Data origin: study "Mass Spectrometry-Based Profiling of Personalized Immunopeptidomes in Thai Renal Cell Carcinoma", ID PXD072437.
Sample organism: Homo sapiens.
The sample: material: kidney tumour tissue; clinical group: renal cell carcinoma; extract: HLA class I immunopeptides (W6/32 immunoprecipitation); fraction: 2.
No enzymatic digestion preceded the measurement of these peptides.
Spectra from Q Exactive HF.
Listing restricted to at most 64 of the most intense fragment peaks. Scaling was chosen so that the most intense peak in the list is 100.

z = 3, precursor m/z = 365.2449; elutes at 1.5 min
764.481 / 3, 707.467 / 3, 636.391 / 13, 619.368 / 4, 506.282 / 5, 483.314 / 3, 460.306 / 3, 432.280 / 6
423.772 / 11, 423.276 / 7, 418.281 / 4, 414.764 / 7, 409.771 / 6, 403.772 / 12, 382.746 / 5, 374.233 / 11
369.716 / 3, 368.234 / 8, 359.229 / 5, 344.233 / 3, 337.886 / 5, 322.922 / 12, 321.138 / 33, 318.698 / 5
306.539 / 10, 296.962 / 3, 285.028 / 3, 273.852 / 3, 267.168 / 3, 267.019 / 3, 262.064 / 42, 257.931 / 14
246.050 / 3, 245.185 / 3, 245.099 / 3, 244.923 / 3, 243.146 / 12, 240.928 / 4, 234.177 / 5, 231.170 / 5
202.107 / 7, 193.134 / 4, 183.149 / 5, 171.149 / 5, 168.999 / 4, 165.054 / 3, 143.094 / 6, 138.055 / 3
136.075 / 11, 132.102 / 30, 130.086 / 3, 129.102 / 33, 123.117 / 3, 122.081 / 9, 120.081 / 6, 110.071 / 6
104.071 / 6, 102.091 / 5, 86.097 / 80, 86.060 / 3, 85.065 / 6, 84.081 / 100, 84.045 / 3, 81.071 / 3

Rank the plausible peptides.
KTRHLKVVL (confident)

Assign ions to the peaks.
84.081 [Imm-K-NH3], 86.097 [Imm-L/I], 110.071 [Imm-H], 132.102 [y1], 231.170 [y2], 318.698 [b5++], 368.234 [b3-H2O], 374.233 [b6-NH3++], 382.746 [b6++], 423.276 [b7-H2O++], 423.772 [b7-NH3++], 432.280 [b7++], 483.314 [y8++], 506.282 [b4-NH3], 619.368 [b5-NH3], 636.391 [b5], 764.481 [b6]

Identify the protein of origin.
Factor VII-activating protease (HABP2, Q14520), residues 367 to 375.

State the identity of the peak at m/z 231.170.
At m/z 231.170 the ion is y2, which denotes the last 2 residues (VL), charge 1+.

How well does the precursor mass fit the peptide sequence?
The theoretical m/z is 365.2450, which gives an error of -0.3 ppm.

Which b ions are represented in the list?
b5, b6 and b7.